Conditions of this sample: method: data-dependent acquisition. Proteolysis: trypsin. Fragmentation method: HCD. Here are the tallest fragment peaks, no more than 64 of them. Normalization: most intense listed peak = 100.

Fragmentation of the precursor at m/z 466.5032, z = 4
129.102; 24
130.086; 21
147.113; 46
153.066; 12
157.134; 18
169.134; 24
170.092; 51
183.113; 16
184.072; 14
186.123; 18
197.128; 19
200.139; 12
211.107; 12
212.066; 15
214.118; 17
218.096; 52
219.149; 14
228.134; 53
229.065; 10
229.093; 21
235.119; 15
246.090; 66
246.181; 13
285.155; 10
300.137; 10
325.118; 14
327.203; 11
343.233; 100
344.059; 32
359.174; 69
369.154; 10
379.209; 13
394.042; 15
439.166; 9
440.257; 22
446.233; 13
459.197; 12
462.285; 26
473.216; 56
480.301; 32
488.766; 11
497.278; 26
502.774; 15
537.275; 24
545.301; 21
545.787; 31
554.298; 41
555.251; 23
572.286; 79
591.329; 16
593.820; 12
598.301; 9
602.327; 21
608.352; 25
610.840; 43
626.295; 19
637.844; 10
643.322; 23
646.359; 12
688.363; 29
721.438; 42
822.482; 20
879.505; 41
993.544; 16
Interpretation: NMINVALNNGTLQHPVK
Conf.: 99%
Modified residues: none
Molecular formula: C80H135N25O24S
Theoretical neutral mass: 1861.9833 Da
Intensity explained: 73%
Backbone bonds with an ion: 14 of 16
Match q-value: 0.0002
Observed mass: 1861.984 Da
Peak identities:
- y1, 147.113
- y2, 246.181
- y3, 343.233
- y5, 608.352
- y6, 721.438
- y7, 822.482
- y8, 879.505
- y8++, 440.257
- y9, 993.544
- y9++, 497.278
- y10++, 554.298
- y11++, 610.840
- y12++, 646.359
- b2, 246.090
- b3, 359.174
- b4, 473.216
- b5, 572.286
- b6, 643.322
- y1-H2O, 129.102
- y1-NH3, 130.086
- y4-H2O, 462.285
- y5-NH3, 591.329
- y9-NH3++, 488.766
- y10-NH3++, 545.787
- y11-NH3++, 602.327
- y12-NH3++, 637.844
- b2-NH3, 229.065
- b6-NH3, 626.295
- a2, 218.096
- int. PV-CO, 169.134
- int. NV-CO, 186.123
- int. PV, 197.128
- int. IN-CO, 200.139
- int. NV, 214.118
- int. IN, 228.134
- int. NN, 229.093
- int. HP, 235.119
- int. NVA, 285.155
- int. INV, 327.203
- int. LQH, 379.209